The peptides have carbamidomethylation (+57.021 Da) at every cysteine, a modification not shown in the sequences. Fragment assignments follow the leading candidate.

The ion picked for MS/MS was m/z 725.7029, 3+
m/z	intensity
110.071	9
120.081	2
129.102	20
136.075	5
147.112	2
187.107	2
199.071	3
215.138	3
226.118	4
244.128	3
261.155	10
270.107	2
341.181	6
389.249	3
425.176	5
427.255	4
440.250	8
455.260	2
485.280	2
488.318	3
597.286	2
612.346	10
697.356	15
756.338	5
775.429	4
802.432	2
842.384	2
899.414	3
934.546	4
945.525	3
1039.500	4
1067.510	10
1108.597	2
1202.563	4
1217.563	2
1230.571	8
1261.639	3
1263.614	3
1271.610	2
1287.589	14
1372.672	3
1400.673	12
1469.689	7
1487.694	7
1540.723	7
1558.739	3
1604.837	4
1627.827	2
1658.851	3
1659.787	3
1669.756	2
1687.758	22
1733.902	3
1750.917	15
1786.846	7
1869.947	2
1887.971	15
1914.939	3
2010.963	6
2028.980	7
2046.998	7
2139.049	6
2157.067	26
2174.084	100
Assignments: 110.071 (imm. H), 120.081 (imm. F), 129.102 (y(1)-H2O), 136.075 (imm. Y), 147.112 (y(1)), 199.071 (b(2)-H2O), 226.118 (int GPA), 244.128 (y(2)-NH3), 261.155 (y(2)), 270.107 (b(3)-H2O), 389.249 (y(3)), 425.176 (b(4)), 488.318 (y(4)), 775.429 (y(7)), 802.432 (y(15)++), 842.384 (b(7)), 899.414 (b(8)), 945.525 (y(9)), 1039.500 (a(10)), 1067.510 (b(10)), 1108.597 (y(10)), 1202.563 (a(11)), 1230.571 (b(11)), 1287.589 (b(12)), 1372.672 (a(13)), 1400.673 (b(13)), 1469.689 (b(14)-H2O), 1487.694 (b(14)), 1540.723 (b(15)-H2O), 1558.739 (b(15)), 1659.787 (a(16)), 1669.756 (b(16)-H2O), 1687.758 (b(16)), 1733.902 (y(16)-NH3), 1750.917 (y(16)), 1786.846 (b(17)), 1869.947 (y(17)-H2O), 1887.971 (y(17)), 1914.939 (b(18)), 2010.963 (b(19)-H2O), 2028.980 (b(19))
Likeliest peptide: (ac)-SSAHFNRGPAYGLSAEVKNK, high, 99%
Modified residues: acetylation on the N-terminus; Elemental formula: C95H147N29O30; Theoretical neutral mass: 2174.0869 Da; Share of listed intensity explained: 53%; Cleavages seen: 15 of 19; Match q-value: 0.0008; Species: Mus musculus; Precursor neutral mass: 2174.087 Da; Order taken from the database: S1-A3, N6-R7, P9-A10

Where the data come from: The sample comes from Mus musculus. No protease was added before measurement. The peptides were measured on Q Exactive.